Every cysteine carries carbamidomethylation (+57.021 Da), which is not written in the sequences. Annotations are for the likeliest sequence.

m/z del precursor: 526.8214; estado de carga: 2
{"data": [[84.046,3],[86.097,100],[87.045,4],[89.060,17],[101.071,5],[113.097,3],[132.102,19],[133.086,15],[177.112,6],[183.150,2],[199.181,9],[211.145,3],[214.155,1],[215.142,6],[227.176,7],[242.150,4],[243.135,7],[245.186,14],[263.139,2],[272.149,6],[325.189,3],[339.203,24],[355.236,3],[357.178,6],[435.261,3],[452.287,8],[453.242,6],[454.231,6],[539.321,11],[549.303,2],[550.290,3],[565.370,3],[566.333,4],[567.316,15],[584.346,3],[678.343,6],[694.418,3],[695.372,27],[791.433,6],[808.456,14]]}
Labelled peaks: 132.102: y1 | 245.186: y2 | 243.135: b2 | 357.178: b3 | 454.231: b4 | 567.316: b5 | 695.372: b6 | 808.456: b7 | 227.176: y2-H2O | 549.303: b5-H2O | 550.290: b5-NH3 | 678.343: b6-NH3 | 791.433: b7-NH3 | 215.142: a2 | 539.321: a5 | 183.150: PL-CO internal | 211.145: PL internal | 214.155: LQ-CO internal | 242.150: LQ internal | 325.189: NPL internal | 339.203: PLQ internal | 355.236: LQL internal | 452.287: PLQL internal | 565.370: PLQLL internal | 86.097: L/I immonium | 101.071: Q immonium
Peptide: LENPLQLLL - 99%
PTMs: none; Calculated mass: 1051.6277 Da; Protein: Acetyltransferase component of pyruvate dehydrogenase complex (BJF96_g5500, A0A366Q4P0); Location: 450-458; Protein's organism: Verticillium dahliae

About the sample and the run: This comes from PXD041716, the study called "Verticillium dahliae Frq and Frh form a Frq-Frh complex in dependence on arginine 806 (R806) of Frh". The sample was sourced from Verticillium dahliae JR2. Digest: trypsin. Acquisition was done on Q Exactive HF. Processing: isotope clusters collapsed and converted to charge 1; other peaks left as measured.